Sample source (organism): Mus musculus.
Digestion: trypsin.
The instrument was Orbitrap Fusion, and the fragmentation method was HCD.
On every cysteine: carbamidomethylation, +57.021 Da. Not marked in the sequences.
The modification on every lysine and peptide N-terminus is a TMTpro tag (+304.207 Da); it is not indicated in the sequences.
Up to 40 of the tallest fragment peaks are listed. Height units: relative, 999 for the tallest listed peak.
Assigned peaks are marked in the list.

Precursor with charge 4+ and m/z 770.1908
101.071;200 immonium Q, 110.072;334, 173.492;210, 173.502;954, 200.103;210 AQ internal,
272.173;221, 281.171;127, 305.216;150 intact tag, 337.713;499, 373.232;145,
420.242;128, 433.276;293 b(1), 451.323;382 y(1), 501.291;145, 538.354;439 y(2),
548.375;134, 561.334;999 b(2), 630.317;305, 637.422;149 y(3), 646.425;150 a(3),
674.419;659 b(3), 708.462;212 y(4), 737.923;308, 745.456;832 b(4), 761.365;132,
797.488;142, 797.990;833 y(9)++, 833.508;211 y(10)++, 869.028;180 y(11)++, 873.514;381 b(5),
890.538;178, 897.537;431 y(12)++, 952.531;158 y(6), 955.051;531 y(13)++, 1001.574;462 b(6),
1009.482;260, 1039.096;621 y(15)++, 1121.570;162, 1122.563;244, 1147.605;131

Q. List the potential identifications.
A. QQLAQQPAN(deam)GAAPLKEDAVSK
Conf.: secure

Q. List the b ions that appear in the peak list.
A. b1, b2, b3, b4, b5 and b6.

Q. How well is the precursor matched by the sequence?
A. theoretical_mz=770.1907; error=+0.1 ppm.

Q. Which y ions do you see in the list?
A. y1, y2, y3, y4, y6, y9, y10, y11, y12, y13 and y15.

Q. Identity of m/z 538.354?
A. The peak at m/z 538.354 belongs to y(2), i.e. the last 2 residues (SK), charge 1+.